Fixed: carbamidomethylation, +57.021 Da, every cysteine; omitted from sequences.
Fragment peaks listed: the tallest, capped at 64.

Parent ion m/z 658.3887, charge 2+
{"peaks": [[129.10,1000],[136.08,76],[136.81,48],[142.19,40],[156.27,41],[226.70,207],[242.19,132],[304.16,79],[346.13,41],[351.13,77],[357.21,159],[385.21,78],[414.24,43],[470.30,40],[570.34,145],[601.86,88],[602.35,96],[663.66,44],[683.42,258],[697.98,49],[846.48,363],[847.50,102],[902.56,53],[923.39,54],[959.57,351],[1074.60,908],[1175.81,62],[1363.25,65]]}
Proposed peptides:
#1 KLIDAVGFSPLR	tentative, 55%
Peak labels: 242.19 [b2], 414.24 [b8-NH3^2], 470.30 [b4], 846.48 [y8], 1074.60 [y10]

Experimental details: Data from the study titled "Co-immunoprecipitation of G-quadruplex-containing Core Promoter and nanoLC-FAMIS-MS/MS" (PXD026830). In terms of species, the sample is from Homo sapiens. The study asks how G-quadruplex structures in core promoter DNA influence transcription by identifying nuclear proteins that bind a biotin-labeled G4-forming core promoter DNA. Pull-downs with HEK293T nuclear extract were done with or without the G4-stabilizing ligand TMPyP4 (20 µM). The sample: strain: HEK293T; material: nuclear extract; extract: pull-down with biotinylated G4-containing core promoter DNA; treatment: vehicle (DMSO). The proteins underwent trypsin digestion. The fragmentation method was HCD, and the measurements were made on Orbitrap Exploris 480.